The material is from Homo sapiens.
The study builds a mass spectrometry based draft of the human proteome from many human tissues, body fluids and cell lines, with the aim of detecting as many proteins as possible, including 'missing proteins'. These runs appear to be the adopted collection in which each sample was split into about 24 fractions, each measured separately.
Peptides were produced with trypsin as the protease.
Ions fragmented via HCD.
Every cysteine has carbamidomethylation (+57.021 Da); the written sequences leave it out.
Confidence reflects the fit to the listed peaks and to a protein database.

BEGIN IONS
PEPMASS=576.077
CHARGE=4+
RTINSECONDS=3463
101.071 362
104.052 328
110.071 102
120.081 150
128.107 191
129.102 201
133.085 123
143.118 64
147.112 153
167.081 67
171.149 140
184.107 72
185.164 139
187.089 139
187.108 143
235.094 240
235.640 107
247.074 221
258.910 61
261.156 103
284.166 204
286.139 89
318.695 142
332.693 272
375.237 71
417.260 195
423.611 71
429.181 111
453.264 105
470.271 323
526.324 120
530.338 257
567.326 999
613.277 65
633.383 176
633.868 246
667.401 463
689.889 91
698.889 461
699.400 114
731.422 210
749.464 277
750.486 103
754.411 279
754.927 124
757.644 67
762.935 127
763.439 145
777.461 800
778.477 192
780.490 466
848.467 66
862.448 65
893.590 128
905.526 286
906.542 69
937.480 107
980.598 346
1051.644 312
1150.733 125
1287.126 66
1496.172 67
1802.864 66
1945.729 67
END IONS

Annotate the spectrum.
b5 567.326
b7 777.461
y6 780.490
y5 667.401
y12^2 698.889
Q immonium 101.071
y8 980.598
M immonium 104.052
b4 470.271
y9 1051.644
b8 905.526
y13-NH3^2 754.411
a7 749.464
b6^2 332.693
y4 530.338
int MD 247.074
b5^2 284.166
y1-H2O 129.102
y3 417.260
y1 147.112
a2 171.149
y9^2 526.324
b4^2 235.640
b8^2 453.264
H immonium 110.071
y12-H2O^2 689.889
int DVA 286.139

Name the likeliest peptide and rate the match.
VVRDPPLQMDVASILHLNRK
ID confidence: firm, 99%

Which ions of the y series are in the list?
y1, y3, y4, y5, y6, y8, y9 and y12.

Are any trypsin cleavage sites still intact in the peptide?
2 left uncut: after R3 and R19.